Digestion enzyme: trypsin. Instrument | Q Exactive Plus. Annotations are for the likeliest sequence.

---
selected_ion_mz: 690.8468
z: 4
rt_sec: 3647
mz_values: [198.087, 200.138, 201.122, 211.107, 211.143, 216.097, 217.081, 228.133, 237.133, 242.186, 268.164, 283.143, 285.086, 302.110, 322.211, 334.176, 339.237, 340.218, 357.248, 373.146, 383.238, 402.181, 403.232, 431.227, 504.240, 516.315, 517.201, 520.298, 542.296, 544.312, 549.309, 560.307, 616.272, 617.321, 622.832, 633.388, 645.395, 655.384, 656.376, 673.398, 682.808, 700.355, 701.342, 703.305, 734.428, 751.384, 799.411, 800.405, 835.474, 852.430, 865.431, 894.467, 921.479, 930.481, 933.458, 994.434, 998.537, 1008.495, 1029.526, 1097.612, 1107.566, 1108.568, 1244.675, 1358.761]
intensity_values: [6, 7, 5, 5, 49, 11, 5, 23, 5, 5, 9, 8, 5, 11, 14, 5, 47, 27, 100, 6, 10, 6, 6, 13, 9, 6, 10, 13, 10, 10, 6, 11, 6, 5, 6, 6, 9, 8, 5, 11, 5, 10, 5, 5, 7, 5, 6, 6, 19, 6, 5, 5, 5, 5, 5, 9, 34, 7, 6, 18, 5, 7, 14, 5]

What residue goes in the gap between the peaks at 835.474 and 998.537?
gap=163.063; residue=tyrosine (Y); residue mass=163.063

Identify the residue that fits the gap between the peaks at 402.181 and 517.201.
A gap of 115.020 fits aspartate (D), residue mass 115.027.

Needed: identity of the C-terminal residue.
The residue is lysine (K).

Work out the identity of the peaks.
b3-H2O = 198.087, b3 = 216.097, AWD internal = 373.146, y3 = 383.238, b4 = 402.181, b5 = 517.201, y4 = 520.298, y9²⁺ = 549.309, b6 = 616.272, y10²⁺ = 622.832, y5 = 633.388, b7 = 703.305, y6 = 734.428, y7 = 835.474, y17-H2O²⁺ = 921.479, y17²⁺ = 930.481, y8 = 998.537, y19²⁺ = 1029.526, y9 = 1097.612, y10 = 1244.675

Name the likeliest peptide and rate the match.
SGAWDVSPTGGTASELFVYTTLHHVK
Match confidence: high, 99%
Close rivals: none

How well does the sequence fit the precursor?
m/z calculated: 690.8462. Resulting error: +0.9 ppm.